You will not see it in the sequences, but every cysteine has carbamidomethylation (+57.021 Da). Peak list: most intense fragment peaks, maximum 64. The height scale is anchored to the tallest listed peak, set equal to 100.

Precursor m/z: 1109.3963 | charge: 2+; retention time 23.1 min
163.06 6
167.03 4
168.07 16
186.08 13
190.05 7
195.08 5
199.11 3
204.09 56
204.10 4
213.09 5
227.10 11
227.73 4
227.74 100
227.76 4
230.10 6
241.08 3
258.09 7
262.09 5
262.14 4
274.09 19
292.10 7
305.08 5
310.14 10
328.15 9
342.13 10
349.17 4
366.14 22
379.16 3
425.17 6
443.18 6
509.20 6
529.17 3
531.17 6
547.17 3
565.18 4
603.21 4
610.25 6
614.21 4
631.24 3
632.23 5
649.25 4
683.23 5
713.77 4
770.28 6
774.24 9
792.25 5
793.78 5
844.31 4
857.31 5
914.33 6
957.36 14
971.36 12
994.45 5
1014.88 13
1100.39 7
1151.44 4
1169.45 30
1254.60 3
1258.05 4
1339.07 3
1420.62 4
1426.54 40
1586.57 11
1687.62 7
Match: (ac)-M(ox)DPETCPCPTGGSCTCSDK 99%
Modified residues: acetylation on the N-terminus and oxidation on M1; Precursor mass error: -0.4 ppm; Explained intensity: 43%; Cleavages seen: 14 of 18
Ion assignments:
- b1, 190.05
- b2-CH4SO, 241.08
- y2, 262.14
- b2, 305.08
- internal PET-H2O, 310.14
- internal PET, 328.15
- internal DPE, 342.13
- y3, 349.17
- internal DPET, 443.18
- y4, 509.20
- b4, 531.17
- y5, 610.25
- b5-H2O, 614.21
- b5, 632.23
- y13²⁺, 713.77
- y6, 770.28
- b6-H2O, 774.24
- b6, 792.25
- y14²⁺, 793.78
- y15²⁺, 844.31
- y7, 857.31
- y8, 914.33
- y17²⁺, 957.36
- y9, 971.36
- y18²⁺, 1014.88
- precursor-H2O²⁺, 1100.39
- y11-H2O, 1151.44
- y11, 1169.45
- y13, 1426.54
- y14, 1586.57
- y15, 1687.62

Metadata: Protease used: trypsin. The fragments were produced by HCD.